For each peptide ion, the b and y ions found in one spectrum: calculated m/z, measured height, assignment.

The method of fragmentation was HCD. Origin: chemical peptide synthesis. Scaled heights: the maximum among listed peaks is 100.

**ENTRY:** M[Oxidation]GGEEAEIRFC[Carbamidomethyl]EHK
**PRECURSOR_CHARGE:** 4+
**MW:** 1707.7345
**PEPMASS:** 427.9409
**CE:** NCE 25
No.|mz|abundance [%]|assignment
1|142.589|2|y2 2+
2|147.113|16|y1
3|205.064|10|b2
4|207.111|2|y3 2+
5|262.086|7|b3
6|284.172|7|y2
7|330.504|11|y7 3+
8|391.128|25|b4
9|397.198|18|y9 3+
10|413.214|3|y3
11|438.711|13|y6 2+
12|495.253|81|y7 2+
13|520.171|31|b5
14|559.774|100|y8 2+
15|591.208|5|b6
16|595.293|49|y9 2+
17|659.814|11|y10 2+

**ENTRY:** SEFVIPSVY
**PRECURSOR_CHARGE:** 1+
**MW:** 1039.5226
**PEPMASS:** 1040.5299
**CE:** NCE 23
No.|mz|abundance [%]|assignment
1|217.082|1|b2
2|281.150|1|y2
3|364.150|6|b3
4|368.182|1|y3
5|463.219|38|b4
6|465.234|100|y4
7|576.303|33|b5
8|578.318|9|y5
9|673.356|2|b6
10|677.387|1|y6
11|760.388|2|b7
12|824.455|1|y7
13|859.456|14|b8

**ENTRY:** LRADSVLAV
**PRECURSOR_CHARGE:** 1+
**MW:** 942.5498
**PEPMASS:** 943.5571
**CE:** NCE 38
No.|mz|abundance [%]|assignment
1|270.192|21|b2
2|341.230|5|b3
3|456.257|100|b4
4|543.289|15|b5
5|642.357|7|b6
6|755.441|16|b7
7|826.478|12|b8

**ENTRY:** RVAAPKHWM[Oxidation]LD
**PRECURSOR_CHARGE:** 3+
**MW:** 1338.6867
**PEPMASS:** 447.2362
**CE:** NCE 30
No.|mz|abundance [%]|assignment
1|134.045|100|y1
2|247.129|39|y2
3|327.214|28|b3
4|380.732|39|b7 2+
5|398.251|57|b4
6|473.772|48|b8 2+
7|547.290|79|b9 2+
8|603.832|12|b10 2+
9|623.399|17|b6

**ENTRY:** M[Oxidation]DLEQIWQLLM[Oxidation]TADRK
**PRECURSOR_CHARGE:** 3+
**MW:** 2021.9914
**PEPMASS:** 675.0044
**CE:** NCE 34
No.|mz|abundance [%]|assignment
1|147.113|16|y1
2|263.070|100|b2
3|303.214|51|y2
4|369.184|9|y6 2+
5|376.154|58|b3
6|418.241|13|y3
7|425.726|20|y7 2+
8|482.268|21|y8 2+
9|489.278|23|y4
10|505.196|27|b4
11|546.298|14|y9 2+
12|590.326|72|y5
13|633.255|27|b5
14|639.337|58|y10 2+
15|695.879|30|y11 2+
16|737.361|84|y6
17|746.339|41|b6
18|759.909|26|y12 2+
19|824.430|38|y13 2+
20|850.445|81|y7
21|880.972|17|y14 2+
22|932.418|11|b7
23|938.485|10|y15 2+
24|963.529|80|y8
25|1060.477|10|b8
26|1091.588|42|y9
27|1277.667|36|y10
28|1390.751|7|y11

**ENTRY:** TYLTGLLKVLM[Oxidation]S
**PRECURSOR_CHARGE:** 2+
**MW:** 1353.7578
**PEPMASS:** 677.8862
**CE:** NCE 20
No.|mz|abundance [%]|assignment
1|253.085|42|y2
2|265.118|93|b2
3|366.169|23|y3
4|378.202|46|b3
5|479.250|42|b4
6|545.831|47|y10 2+
7|593.333|52|y5
8|625.365|80|b11 2+
9|649.356|100|b6
10|706.417|40|y6
11|762.440|32|b7
12|876.522|70|y8
13|977.570|97|y9
14|1090.654|52|y10
15|1102.687|53|b10

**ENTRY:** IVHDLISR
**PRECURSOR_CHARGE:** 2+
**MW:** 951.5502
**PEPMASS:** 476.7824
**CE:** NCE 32
No.|mz|abundance [%]|assignment
1|175.119|4|y1
2|213.160|3|b2
3|262.151|2|y2
4|350.219|6|b3
5|370.706|100|y6 2+
6|375.235|4|y3
7|420.240|14|y7 2+
8|465.246|2|b4
9|488.319|19|y4
10|578.330|1|b5
11|603.346|40|y5
12|691.414|1|b6
13|740.405|33|y6
14|839.473|3|y7

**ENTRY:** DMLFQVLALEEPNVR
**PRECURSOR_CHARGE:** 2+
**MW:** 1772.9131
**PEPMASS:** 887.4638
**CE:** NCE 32
No.|mz|abundance [%]|assignment
1|175.119|11|y1
2|247.075|65|b2
3|274.187|2|y2
4|360.159|62|b3
5|388.230|1|y3
6|485.283|74|y4
7|507.227|16|b4
8|614.326|45|y5
9|635.286|12|b5
10|734.354|18|b6
11|743.368|58|y6
12|847.438|5|b7
13|856.452|62|y7
14|918.475|9|b8
15|927.489|89|y8
16|1031.559|2|b9
17|1040.573|100|y9
18|1139.642|48|y10
19|1267.700|31|y11
20|1414.769|13|y12
21|1527.853|1|y13

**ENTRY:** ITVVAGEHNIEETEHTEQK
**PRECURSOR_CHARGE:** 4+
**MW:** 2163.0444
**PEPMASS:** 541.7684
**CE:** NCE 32
No.|mz|abundance [%]|assignment
1|147.113|22|y1
2|215.139|45|b2
3|275.171|21|y2
4|404.214|8|y3
5|505.262|10|y4
6|541.334|49|b6
7|584.599|41|y15 3+
8|617.622|19|y16 3+
9|622.294|9|y10 2+
10|642.321|26|y5
11|650.645|11|y17 3+
12|679.315|7|y11 2+
13|684.327|8|y18 3+
14|747.845|30|y12 2+
15|771.363|8|y6
16|840.877|42|y14 2+
17|872.411|11|y7
18|876.395|100|y15 2+
19|925.929|68|y16 2+
20|1001.453|9|y8
21|1130.496|10|y9

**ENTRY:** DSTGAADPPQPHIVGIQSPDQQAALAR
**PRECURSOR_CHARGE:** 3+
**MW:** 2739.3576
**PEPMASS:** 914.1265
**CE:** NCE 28
No.|mz|abundance [%]|assignment
1|175.119|2|y1
2|203.066|3|b2
3|246.156|2|y2
4|304.114|1|b3
5|359.240|2|y3
6|361.135|5|b4
7|379.219|1|y7 2+
8|430.277|2|y4
9|432.173|14|b5
10|485.259|7|y9 2+
11|501.314|3|y5
12|503.210|8|b6
13|528.775|4|y10 2+
14|592.805|1|y11 2+
15|618.237|10|b7
16|629.373|2|y6
17|649.347|1|y12 2+
18|677.857|1|y13 2+
19|693.836|1|b14 2+
20|715.289|1|b8
21|722.347|1|b15 2+
22|757.432|6|y7
23|778.889|1|b16 2+
24|842.918|1|b17 2+
25|852.463|1|y16 2+
26|872.458|1|y8
27|886.434|1|b18 2+
28|900.989|8|y17 2+
29|940.401|1|b10
30|965.019|1|y18 2+
31|969.511|11|y9
32|1013.545|6|y19 2+
33|1056.543|9|y10
34|1062.071|100|y20 2+
35|1119.585|6|y21 2+
36|1155.104|5|y22 2+
37|1184.602|4|y11
38|1190.622|2|y23 2+
39|1219.133|3|y24 2+
40|1269.657|1|y25 2+
41|1297.686|1|y12
42|1354.707|4|y13
43|1386.665|1|b14
44|1443.686|1|b15
45|1453.776|3|y14
46|1556.770|1|b16
47|1566.860|1|y15
48|1703.919|1|y16
49|1771.861|1|b18
50|1800.972|1|y17

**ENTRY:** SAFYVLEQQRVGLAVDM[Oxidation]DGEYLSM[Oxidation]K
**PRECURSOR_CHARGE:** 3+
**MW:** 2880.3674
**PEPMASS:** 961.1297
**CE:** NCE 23
No.|mz|abundance [%]|assignment
1|159.076|1|b2
2|294.148|1|y2
3|306.145|7|b3
4|381.180|5|y3
5|469.208|5|b4
6|494.264|2|y4
7|568.277|5|b5
8|611.814|3|b10 2+
9|657.328|3|y5
10|660.278|2|y11 2+
11|681.361|3|b6
12|689.859|3|b12 2+
13|695.797|1|y12 2+
14|746.401|2|b13 2+
15|781.920|3|b14 2+
16|786.370|1|y6
17|810.403|1|b7
18|830.384|2|y15 2+
19|843.392|3|y7
20|908.434|3|y16 2+
21|958.419|1|y8
22|962.485|100|b17 2+
23|972.464|2|y17 2+
24|1036.493|2|y18 2+
25|1101.014|4|y19 2+
26|1105.454|2|y9
27|1157.556|8|y20 2+
28|1207.091|3|y21 2+
29|1220.481|6|y10
30|1288.622|1|y22 2+
31|1319.549|3|y11
32|1378.711|2|b12
33|1390.587|2|y12
34|1562.833|1|b14

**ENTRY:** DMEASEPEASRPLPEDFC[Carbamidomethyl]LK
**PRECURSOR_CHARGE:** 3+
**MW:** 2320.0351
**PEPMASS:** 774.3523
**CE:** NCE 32
No.|mz|abundance [%]|assignment
1|147.113|14|y1
2|247.075|42|b2
3|260.197|11|y2
4|376.117|30|b3
5|420.228|9|y3
6|447.154|7|b4
7|454.713|2|y7 2+
8|534.186|3|b5
9|567.296|20|y4
10|682.323|3|y5
11|716.866|10|y12 2+
12|781.388|3|y13 2+
13|829.914|100|y14 2+
14|894.435|11|y15 2+
15|908.418|11|y7
16|937.951|35|y16 2+
17|973.470|39|y17 2+
18|1037.991|18|y18 2+
19|1103.511|7|y19 2+
20|1118.555|6|y9